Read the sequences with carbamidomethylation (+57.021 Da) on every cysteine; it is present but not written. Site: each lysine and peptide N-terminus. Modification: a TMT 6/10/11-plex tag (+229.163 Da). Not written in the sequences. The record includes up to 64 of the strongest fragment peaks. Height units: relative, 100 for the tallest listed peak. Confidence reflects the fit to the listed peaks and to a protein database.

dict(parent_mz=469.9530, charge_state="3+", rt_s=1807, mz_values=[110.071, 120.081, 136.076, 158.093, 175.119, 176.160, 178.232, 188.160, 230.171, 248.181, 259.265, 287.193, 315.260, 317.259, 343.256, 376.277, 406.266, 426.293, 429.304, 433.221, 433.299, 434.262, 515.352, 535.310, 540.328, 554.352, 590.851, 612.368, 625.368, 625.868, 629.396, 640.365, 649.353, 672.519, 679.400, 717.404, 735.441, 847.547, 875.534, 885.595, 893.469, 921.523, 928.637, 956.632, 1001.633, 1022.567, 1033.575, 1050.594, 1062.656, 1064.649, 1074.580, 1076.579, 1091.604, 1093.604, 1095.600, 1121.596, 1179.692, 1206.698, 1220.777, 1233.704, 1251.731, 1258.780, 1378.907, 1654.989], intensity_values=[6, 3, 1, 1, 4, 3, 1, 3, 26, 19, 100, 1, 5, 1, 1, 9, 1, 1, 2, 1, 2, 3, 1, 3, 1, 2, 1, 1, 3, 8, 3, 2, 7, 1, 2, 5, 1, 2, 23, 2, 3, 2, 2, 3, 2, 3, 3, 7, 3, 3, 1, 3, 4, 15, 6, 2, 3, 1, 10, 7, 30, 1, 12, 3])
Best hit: GFTNINRK (strong)
Monoisotopic mass: 1406.8400 Da | Explained intensity: 14% | Taxon: Bacillus subtilis | Neutral mass: 1406.837 Da | Residues whose order the peaks leave open: I5-R7
Fragment ions: {"120.081": "imm(F)", "230.171": "tag ion", "287.193": "b1+", "376.277": "y1+", "406.266": "a2+", "434.262": "b2+", "515.352": "y2-NH3+", "535.310": "b3+", "629.396": "y3-NH3+", "649.353": "b4+"}

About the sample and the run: Sample organism: Bacillus subtilis PY79. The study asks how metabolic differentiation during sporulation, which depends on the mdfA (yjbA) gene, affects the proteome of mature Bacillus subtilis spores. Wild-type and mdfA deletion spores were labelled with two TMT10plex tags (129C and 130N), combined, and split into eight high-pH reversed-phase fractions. Experimental condition: strain: PY79; material: mature spores; extract: high pH reversed-phase peptide fraction; fraction: 8. Proteolysis: trypsin. Note that the instrument was Orbitrap Fusion.